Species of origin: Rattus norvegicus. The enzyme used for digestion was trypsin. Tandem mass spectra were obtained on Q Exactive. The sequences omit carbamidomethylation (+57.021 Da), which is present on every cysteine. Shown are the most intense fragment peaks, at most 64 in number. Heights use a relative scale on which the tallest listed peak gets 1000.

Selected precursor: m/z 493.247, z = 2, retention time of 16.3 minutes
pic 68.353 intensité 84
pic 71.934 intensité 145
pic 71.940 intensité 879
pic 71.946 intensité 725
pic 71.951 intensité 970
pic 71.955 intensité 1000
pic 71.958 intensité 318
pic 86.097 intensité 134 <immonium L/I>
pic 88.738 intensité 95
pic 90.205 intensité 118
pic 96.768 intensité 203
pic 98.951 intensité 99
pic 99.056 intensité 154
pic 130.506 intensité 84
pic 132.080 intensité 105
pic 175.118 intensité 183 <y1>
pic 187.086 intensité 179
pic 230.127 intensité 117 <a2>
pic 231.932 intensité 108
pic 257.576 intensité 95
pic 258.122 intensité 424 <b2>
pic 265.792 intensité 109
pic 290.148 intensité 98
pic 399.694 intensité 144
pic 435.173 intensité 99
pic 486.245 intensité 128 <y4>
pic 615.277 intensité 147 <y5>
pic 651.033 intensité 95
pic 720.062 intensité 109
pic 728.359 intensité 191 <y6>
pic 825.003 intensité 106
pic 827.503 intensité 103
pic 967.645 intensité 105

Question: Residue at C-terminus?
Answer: Arginine, i.e. R.

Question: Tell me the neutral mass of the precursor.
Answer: Result 984.479 Da; calc: (m/z − 1.00728) × 2.

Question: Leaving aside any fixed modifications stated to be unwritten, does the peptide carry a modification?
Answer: No.

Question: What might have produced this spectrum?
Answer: AWLESHSR
Certainty: 99%